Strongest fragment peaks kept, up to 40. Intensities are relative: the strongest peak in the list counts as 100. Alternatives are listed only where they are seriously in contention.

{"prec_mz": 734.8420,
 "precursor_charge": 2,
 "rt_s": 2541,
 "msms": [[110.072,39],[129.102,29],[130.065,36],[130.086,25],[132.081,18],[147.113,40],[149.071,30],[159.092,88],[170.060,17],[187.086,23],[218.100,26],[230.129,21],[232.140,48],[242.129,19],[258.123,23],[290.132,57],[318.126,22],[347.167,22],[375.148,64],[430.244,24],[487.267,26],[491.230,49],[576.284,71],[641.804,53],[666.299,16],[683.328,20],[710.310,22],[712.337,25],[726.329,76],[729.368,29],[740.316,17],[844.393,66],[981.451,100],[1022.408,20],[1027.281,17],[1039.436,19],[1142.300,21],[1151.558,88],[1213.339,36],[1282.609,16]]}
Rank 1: WMGLHDQNGPWK - 0.99
Molecular formula: C67H93N19O17S
Cleavages seen: 9 of 11
Protein: Asialoglycoprotein receptor 1 (ASGR1, P07306)
Taxon: Homo sapiens
Annotation:
110.07 imm H
129.10 y1-H2O
130.09 y1-NH3
147.11 y1
159.09 imm W
290.13 a2
318.13 b2
375.15 b3
430.24 y3
487.27 y4
491.23 y8^2+
576.28 y10^2+
641.80 y11^2+
712.34 y6-NH3
726.33 precursor-NH3^2+
729.37 y6
740.32 b6
844.39 y7
981.45 y8
1022.41 b9-NH3
1039.44 b9
1151.56 y10
1282.61 y11

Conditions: The sample material stems from Homo sapiens. Fragmentation mode: HCD.